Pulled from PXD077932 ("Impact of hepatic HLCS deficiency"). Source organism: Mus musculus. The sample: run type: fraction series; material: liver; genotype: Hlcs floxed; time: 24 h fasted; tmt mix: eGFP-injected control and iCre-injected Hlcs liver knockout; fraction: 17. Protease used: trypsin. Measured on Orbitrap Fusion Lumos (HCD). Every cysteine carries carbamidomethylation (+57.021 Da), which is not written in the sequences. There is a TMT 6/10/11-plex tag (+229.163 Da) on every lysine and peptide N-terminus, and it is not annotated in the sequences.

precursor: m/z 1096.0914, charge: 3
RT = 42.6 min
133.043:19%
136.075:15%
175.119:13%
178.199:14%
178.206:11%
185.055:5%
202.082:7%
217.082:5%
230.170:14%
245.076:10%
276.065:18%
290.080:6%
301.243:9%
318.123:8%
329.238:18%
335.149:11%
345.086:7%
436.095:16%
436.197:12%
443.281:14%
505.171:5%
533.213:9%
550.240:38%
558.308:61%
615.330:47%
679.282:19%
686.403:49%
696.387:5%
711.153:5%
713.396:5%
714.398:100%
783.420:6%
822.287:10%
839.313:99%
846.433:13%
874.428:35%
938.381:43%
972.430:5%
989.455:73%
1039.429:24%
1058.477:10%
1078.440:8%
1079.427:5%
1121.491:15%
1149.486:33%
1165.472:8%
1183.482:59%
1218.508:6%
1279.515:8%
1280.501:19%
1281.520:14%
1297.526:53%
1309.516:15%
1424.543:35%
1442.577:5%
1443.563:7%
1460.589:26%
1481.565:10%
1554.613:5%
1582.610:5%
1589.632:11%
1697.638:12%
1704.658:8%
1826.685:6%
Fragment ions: 175.12 y1; 335.15 y2; 436.20 y3; 550.24 y4; 679.28 y5; 839.31 y6; 938.38 y7; 1039.43 y8; 1183.48 y10; 1297.53 y11; 1460.59 y12; 1589.63 y13; 1704.66 y14; 329.24 b1; 443.28 b2; 558.31 b3; 615.33 b4; 714.40 b5; 874.43 b6; 989.46 b7; 1149.49 b8; 1309.52 b9; 1424.54 b10; 1481.57 b11; 1582.61 b12; 1697.64 b13; 1826.69 b14; 318.12 y2-NH3; 533.21 y4-NH3; 822.29 y6-NH3; 1078.44 y9-H2O; 1079.43 y9-NH3; 1165.47 y10-H2O; 1279.52 y11-H2O; 1280.50 y11-NH3; 1442.58 y12-H2O; 1443.56 y12-NH3; 696.39 b5-H2O; 972.43 b7-NH3; 301.24 a1; 686.40 a5; 846.43 a6; 1121.49 a8; 1281.52 a9; 1554.61 a12; 202.08 internal NS; 217.08 internal TD; 245.08 internal DE; 276.07 internal CD; 290.08 internal CE; 436.10 internal CDC; 505.17 internal CENT; 133.04 Imm-C(cam); 136.08 Imm-Y; 230.17 intact tag
Proposed peptide: VNDGVCDCCDGTDEYNSGTVCENTCR - 99%
Molecular formula: C122[13C]4H197N38[15N]O54S5
Explained intensity: 95%
Protein: Glucosidase 2 subunit beta (Prkcsh, O08795)
Species: Mus musculus
Measured neutral mass: 3285.252 Da
Stretches of unproven order: S17-G18